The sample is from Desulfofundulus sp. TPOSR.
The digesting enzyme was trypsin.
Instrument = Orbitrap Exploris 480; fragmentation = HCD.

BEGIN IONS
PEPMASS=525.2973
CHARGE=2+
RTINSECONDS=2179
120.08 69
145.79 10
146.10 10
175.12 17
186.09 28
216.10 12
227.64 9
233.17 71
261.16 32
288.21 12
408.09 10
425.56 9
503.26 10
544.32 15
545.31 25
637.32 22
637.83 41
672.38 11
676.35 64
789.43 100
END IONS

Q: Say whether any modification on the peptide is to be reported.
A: No reportable modification.

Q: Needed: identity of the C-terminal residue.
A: R = arginine.

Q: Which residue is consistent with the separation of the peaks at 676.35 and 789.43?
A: The spacing of 113.08 matches leucine or isoleucine (L/I), whose residue mass is 113.08.

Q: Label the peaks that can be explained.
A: 120.08 immonium F; 175.12 y1; 233.17 a2; 261.16 b2; 288.21 y2; 545.31 y4; 676.35 y5; 789.43 y6

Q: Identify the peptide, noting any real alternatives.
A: FLLMQELR 99%

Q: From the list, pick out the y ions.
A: y1, y2, y4, y5 and y6.

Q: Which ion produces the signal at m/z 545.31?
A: m/z 545.31 is labelled y4, which refers to the last 4 residues (QELR), charge 1+.